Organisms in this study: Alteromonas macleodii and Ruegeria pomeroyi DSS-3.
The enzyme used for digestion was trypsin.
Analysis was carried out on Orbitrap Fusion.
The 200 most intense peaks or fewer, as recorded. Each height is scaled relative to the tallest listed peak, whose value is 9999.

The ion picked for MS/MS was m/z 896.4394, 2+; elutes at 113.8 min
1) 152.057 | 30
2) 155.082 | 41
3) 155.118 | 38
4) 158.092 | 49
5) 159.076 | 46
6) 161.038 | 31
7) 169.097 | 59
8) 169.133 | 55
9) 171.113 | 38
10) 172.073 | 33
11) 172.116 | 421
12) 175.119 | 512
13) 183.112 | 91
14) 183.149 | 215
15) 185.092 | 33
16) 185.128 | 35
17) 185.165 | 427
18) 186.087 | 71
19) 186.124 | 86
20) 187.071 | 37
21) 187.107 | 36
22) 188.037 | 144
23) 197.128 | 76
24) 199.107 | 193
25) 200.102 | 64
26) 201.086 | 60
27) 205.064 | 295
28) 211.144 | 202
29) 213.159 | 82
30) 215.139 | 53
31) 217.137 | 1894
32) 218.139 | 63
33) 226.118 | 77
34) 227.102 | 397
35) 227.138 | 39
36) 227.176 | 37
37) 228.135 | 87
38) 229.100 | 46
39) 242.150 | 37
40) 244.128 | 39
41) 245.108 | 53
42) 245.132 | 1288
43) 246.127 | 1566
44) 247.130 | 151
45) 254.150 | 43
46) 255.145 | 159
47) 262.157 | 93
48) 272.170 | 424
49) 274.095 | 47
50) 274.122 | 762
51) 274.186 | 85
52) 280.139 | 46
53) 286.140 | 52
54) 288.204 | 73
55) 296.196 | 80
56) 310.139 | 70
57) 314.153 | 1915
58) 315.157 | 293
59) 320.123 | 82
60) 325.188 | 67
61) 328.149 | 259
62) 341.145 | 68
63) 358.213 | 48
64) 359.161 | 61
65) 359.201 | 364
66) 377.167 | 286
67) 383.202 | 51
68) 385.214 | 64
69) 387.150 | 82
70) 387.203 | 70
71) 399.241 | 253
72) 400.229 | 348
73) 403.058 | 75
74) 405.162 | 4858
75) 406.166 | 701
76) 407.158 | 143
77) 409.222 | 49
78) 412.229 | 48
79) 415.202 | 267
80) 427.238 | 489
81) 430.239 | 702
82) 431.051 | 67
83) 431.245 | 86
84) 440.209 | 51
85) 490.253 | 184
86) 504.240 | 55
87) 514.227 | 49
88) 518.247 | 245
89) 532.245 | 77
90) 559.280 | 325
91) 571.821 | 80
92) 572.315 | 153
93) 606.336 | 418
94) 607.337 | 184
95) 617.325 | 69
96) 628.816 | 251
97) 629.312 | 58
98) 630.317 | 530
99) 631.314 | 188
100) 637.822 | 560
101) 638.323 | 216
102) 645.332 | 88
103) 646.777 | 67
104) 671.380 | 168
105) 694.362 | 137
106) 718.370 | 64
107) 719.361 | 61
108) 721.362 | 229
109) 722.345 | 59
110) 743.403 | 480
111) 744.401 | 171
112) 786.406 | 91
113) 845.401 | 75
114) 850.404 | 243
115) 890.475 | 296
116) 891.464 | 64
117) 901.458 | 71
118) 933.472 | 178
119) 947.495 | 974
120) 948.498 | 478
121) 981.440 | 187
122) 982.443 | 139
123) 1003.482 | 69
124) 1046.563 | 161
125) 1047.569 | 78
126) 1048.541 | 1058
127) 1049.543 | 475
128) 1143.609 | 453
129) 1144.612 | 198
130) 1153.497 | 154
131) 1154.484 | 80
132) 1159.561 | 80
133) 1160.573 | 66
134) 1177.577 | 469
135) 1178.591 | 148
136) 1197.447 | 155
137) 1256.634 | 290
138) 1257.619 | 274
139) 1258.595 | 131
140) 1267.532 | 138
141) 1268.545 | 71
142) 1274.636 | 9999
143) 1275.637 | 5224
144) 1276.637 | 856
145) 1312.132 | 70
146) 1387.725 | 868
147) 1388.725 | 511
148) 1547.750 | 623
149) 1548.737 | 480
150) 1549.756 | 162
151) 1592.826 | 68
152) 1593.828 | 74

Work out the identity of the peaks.
175.119 y1 +R
272.170 y2 +P
359.201 y3 +S
430.239 y4 +A
559.280 y5 +E
630.317 y6 +A
743.403 y7 +L
890.475 y8 +F
947.495 y9 +G
1048.541 y10 +T
1177.577 y11 +E
1274.636 y12 +P
637.822 y12^2
1387.725 y13 +L
694.362 y13^2
1547.750 y14 +C[Carbamidomethyl]
245.132 b2 +MI
405.162 b3 +C[Carbamidomethyl]
518.247 b4 +L
158.092 y1-NH3
255.145 y2-NH3
412.229 y4-H2O
1159.561 y11-H2O
1256.634 y12-H2O
1257.619 y12-NH3
628.816 y12-H2O^2
387.150 b3-H2O
217.137 a2
377.167 a3
490.253 a4
159.076 int TG
183.149 int LP-CO
185.092 int SP
185.128 int LA
199.107 int PE-CO
201.086 int AE
211.144 int LP
227.102 int PE
246.127 int IC[Carbamidomethyl]-CO
274.122 int IC[Carbamidomethyl]
310.139 int PET-H2O
328.149 int PET
387.203 int IC[Carbamidomethyl]L
218.139 a2 13C
247.130 int IC[Carbamidomethyl]-CO 13C
406.166 b3 13C
431.245 y4 13C
629.312 y12-H2O^2 13C
638.323 y12^2 13C
744.401 y7 13C
948.498 y9 13C
1049.543 y10 13C
1160.573 y11-H2O 13C
1275.637 y12 13C
1276.637 y12 13C2
1388.725 y13 13C

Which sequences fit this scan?
- MIC[Carbamidomethyl]LPETGFLAEASPR 0.99

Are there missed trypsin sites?
None were missed.

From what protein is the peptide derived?
Transcriptional regulator, Crp/Fnr family (SPO1335, Q5LTS7, Ruegeria pomeroyi), residues 1 to 16.